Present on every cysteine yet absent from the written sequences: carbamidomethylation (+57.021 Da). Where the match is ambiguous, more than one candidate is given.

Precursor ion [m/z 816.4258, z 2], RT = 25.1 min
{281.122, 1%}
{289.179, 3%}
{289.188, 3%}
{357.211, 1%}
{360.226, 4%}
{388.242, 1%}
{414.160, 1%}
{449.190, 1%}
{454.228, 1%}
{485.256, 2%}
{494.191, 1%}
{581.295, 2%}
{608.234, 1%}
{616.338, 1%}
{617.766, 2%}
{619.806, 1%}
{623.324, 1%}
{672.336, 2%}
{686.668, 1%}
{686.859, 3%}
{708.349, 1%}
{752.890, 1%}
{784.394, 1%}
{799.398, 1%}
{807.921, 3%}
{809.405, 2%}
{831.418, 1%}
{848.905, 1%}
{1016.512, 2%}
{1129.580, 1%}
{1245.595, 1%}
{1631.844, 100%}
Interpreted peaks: y3 (289.188); y4 (360.226); y8 (831.418); y10 (1016.512); y11 (1129.580); y13^2 (686.859); b3 (388.242); b5 (616.338); b12^2 (672.336); b4-H2O (485.256); b7-NH3 (784.394); parent-NH3^2 (807.921); parent (1631.844)
Top hit: KMKDLNANDLEAAAK (low); KMKDLNANDIEAAAK (low)
These differ only by I and L, which have the same mass.
Precursor neutral mass: 1630.837 Da

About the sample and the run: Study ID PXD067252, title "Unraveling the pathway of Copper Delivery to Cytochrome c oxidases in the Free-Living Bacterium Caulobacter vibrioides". The origin of the sample is Caulobacter vibrioides NA1000. Experimental condition: strain: NA1000; material: whole cells. Digestion enzyme: trypsin. Data were collected on timsTOF Pro.